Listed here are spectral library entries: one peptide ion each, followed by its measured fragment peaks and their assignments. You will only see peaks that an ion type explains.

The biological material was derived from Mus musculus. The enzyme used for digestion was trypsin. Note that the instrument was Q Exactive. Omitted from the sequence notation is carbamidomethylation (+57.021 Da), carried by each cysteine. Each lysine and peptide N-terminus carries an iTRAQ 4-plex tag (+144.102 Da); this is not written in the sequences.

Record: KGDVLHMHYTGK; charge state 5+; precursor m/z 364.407
[104.053,21][imm(M)] [110.071,999][imm(H)] [136.076,495][imm(Y)] [145.108,44][cleaved tag]
[209.156,16][b1(2+)] [223.156,14][int LH-28] [237.667,22][b2(2+)] [241.112,43][int HM-28]
[251.150,16][int LH] [269.107,88][int HM] [273.135,21][int HY-28] [291.215,141][y1]
[295.181,870][b3(2+)] [301.130,29][int HY] [344.715,104][b4(2+)] [348.236,300][y2]
[401.258,55][b5(2+)] [431.274,19][y3-18] [449.284,111][y3] [469.787,23][b6(2+)]
[589.356,263][b3] [594.337,15][y4-18] [612.349,33][y4] [660.429,32][a4]
[688.425,168][b4] [773.514,37][a5] [801.509,143][b5]
Certainty: high, 99%

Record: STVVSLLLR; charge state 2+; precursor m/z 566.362
[145.108,605][cleaved tag] [158.092,259][y1-17] [175.119,999][y1] [204.146,126][a1]
[232.141,260][b1] [271.176,215][y2-17] [333.189,252][b2] [404.263,162][a3]
[432.258,256][b3] [531.331,190][b4] [600.347,287][b5-18] [601.402,415][y5]
[618.358,223][b5] [700.471,645][y6] [713.431,225][b6-18] [799.541,362][y7]
[900.588,704][y8]
Certainty: high, 99%